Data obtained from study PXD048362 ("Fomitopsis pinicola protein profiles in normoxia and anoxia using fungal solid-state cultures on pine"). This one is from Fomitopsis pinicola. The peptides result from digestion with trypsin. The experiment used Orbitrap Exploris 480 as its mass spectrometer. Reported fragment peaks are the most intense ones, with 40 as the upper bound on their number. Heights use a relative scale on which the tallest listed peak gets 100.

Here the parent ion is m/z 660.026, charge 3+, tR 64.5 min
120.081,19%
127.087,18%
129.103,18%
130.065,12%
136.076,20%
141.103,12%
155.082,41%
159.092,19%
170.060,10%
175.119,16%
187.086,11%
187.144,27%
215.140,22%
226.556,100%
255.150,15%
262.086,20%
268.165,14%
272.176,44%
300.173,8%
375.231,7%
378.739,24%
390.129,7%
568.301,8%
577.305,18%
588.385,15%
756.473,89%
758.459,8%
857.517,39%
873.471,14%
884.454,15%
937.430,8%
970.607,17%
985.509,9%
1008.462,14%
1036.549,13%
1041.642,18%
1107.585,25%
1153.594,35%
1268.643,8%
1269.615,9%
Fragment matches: 175.12 -> y1 +R, 588.39 -> y5, 756.47 -> y7 +PA, 378.74 -> y7++, 857.52 -> y8 +T, 970.61 -> y9 +I, 1041.64 -> y10 +A, 155.08 -> b2 +GP, 268.17 -> b3 +L, 937.43 -> b8, 1008.46 -> b9 +A, 127.09 -> a2, 136.08 -> immonium Y
Peptide matches:
* GPLYEYDVAITPATAIKR | 90%
Modifications: none
Elemental formula: C91H144N22O27
Calculated monoisotopic mass: 1977.0571 Da
Share of listed intensity explained: 39%
Protein: Piwi domain-containing protein (FOMPIDRAFT_1026619, S8DHV9)
Residues: 161-178
Stretches of unproven order: G1-P2, Y4-V8, P12-A13, T14-K17